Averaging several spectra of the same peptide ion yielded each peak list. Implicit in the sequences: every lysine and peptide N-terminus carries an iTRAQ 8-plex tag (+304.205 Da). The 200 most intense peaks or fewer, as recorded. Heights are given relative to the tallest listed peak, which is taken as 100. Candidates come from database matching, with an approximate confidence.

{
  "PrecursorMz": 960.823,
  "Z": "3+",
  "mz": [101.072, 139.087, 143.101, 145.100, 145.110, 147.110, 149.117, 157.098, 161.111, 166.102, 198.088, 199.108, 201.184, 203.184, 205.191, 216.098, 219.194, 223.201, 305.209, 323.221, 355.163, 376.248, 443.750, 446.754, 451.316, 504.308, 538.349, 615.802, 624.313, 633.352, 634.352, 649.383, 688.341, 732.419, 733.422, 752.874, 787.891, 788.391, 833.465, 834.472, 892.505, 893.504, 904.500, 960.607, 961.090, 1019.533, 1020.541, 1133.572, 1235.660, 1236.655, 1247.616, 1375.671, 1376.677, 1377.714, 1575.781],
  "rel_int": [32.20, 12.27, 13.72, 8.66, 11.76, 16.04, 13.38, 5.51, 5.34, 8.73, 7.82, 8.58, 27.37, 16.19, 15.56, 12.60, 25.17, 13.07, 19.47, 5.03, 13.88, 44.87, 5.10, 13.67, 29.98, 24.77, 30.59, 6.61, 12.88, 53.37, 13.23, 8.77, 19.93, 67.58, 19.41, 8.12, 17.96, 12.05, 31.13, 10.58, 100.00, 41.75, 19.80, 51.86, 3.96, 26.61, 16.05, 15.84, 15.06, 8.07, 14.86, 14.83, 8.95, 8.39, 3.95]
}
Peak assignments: 451.316 is y1 +K | 538.349 is y2 +S | 892.505 is y5 +PEQ | 446.754 is y5²⁺ | 1235.660 is y9 | 1377.714 is y11 +AA | 376.248 is b1 +A | 504.308 is b2 +Q | 633.352 is b3 +E | 732.419 is b4 +V | 833.465 is b5 +T | 904.500 is b6 +A | 1019.533 is b7 +D | 1133.572 is b8 +N | 1247.616 is b9 +N | 1375.671 is b10 +Q | 649.383 is y3-NH3 | 198.088 is int QS-H2O | 216.098 is int QS | 355.163 is int QPE | 101.072 is Q immonium | 305.209 is whole tag | 634.352 is b3+i | 733.422 is b4+i | 834.472 is b5+i | 893.504 is y5+i | 1020.541 is b7+i | 1236.655 is y9+i | 1376.677 is b10+i
Plausible peptides: {"AQEVTADNNQQAASGAQPEQSK": 0.99}
Modified residues: only the fixed ones | Elemental formula: C104[13C]14H194N36[15N]2O45 | Calculated mass: 2879.4471 Da | Intensity explained: 67% | Protein's organism: Escherichia coli | Order not shown by the fragments: S14-Q17, P18-Q20

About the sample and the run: Organism(s): Escherichia coli. Fragmentation: HCD.